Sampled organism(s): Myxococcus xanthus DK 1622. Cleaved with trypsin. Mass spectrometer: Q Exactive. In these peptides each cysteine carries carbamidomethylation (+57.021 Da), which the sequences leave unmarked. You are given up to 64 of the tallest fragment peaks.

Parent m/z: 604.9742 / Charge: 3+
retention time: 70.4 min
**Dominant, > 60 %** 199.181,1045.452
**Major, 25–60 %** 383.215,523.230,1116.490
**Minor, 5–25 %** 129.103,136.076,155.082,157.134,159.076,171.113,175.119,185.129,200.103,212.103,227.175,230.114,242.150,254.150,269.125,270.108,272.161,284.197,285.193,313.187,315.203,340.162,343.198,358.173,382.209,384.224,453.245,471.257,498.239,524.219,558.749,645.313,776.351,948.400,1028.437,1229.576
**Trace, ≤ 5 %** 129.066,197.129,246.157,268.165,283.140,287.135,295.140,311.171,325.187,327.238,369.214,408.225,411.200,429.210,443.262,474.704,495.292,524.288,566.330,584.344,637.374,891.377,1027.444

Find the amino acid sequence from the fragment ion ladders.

From precursor m/z 604.9742 and charge 3+, the neutral mass comes to 1811.901 Da.

y ladder as read from the C-terminus, with water plus a proton (19.018) as the base:
y1 175.119: +156.101 = R
y2 246.157: +71.038 = A
y3 383.215: +137.058 = H
y4 498.239: +115.024 = D
y5 645.313: +147.074 = F
y6 776.351: +131.038 = M
y7 891.377: +115.026 = D
y8 948.400: +57.023 = G
y9 1045.452: +97.052 = P
y10 1116.490: +71.038 = A
y11 1229.576: +113.086 = L/I
Last y ion to MH+: 583.33 = a gap (residues unknown)

b ions: N-terminus first, starting mass one proton (1.007):
b2 227.175: +226.168 = possibly L/I + L/I
b3 284.197: +57.022 = G
b? 584.344: +300.147 = a gap (residues unknown)

Together the steps give [gap 226.168]G[gap 300.147]LAPGDMFDHAR, with each open stretch written as its mass. L = Leu or Ile.

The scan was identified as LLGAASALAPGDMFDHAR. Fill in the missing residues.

LL accounts for the 226.168 gap (calc. 226.168).
AASA accounts for the 300.147 gap (calc. 300.143).
The peptide's calculated mass is 1811.899 Da.

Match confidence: 99%
Labelled peaks: 1045.452 is y9, 199.181 is a2, 523.230 is y9++, 383.215 is y3, 1116.490 is y10, 227.175 is b2, 776.351 is y6, 284.197 is b3, 948.400 is y8, 272.161 is int. SAL, 270.108 is int. PGD, 242.150 is int. LGA, 175.119 is y1, 558.749 is y10++, 645.313 is y5, 212.103 is int. AAS-H2O, 313.187 is int. LGAA, 185.129 is int. AL, 200.103 is int. GAA, 343.198 is int. ASAL, 1229.576 is y11, 230.114 is int. AAS, 171.113 is int. LG, 159.076 is int. AS, 155.082 is int. PG, 498.239 is y4, 157.134 is int. AL-CO, 254.150 is int. SAL-H2O, 246.157 is y2, 287.135 is int. GAAS, 129.066 is int. GA, 566.330 is b7-H2O, 891.377 is y7, 495.292 is b6-H2O, 584.344 is b7, 1027.444 is y9-H2O, 474.704 is y8++